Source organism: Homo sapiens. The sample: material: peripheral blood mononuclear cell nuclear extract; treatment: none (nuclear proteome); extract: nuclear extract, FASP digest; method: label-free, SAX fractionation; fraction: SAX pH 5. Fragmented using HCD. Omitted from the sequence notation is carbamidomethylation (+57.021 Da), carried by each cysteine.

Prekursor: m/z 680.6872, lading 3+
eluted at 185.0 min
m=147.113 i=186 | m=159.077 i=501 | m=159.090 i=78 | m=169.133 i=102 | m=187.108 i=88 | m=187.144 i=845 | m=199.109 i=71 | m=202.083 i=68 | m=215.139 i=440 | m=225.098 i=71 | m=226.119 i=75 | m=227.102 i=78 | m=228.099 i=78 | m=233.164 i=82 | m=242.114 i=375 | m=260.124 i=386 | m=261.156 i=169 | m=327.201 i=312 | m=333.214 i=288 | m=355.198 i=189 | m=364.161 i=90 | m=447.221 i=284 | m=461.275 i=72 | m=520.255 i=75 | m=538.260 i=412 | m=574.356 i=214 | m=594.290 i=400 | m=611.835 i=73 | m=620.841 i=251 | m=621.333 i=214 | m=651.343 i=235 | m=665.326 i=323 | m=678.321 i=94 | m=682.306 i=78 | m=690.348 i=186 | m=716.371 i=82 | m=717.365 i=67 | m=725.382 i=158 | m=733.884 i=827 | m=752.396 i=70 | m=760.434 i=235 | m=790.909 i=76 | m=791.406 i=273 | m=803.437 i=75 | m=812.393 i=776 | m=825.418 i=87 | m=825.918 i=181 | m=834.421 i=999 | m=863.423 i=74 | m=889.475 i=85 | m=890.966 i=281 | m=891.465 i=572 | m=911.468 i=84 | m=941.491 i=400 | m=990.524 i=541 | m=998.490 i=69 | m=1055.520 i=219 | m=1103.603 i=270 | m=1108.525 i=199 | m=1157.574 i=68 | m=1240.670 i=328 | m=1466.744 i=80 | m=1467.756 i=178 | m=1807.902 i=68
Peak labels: {"y1": 147.11, "y3": 333.21, "y4": 461.28, "y5": 574.36, "y6": 760.43, "y7": 889.48, "y8": 990.52, "y9": 1103.60, "y10": 1240.67, "y10^2+": 620.84, "y12": 1466.74, "y12^2+": 733.88, "y13^2+": 790.91, "y14^2+": 834.42, "y15^2+": 890.97, "y16^2+": 941.49, "b2": 159.08, "b3": 260.12, "y10-H2O^2+": 611.84, "y12-NH3^2+": 725.38, "y14-H2O^2+": 825.42, "y14-NH3^2+": 825.92, "b3-H2O": 242.11, "b4-H2O": 355.20, "int. SV": 187.11, "int. TI-CO": 187.14, "int. PE-CO": 199.11, "int. SN": 202.08, "int. TI": 215.14, "int. PE": 227.10, "int. PEH": 364.16, "imm W": 159.09, "y15^2+ isotope": 891.47}
Candidate sequences:
* SATISNPEHLTEWLQSVK 99%
Chemical formula: C90H142N24O30
Precursor mass error: +3.6 ppm
Bond coverage: 14 of 17
Protein match: Probable ATP-dependent RNA helicase DDX60 (DDX60, Q8IY21)
Protein's organism: Homo sapiens
Precursor neutral mass: 2039.040 Da
Order taken from the database: S1-A2, P7-E8, S16-V17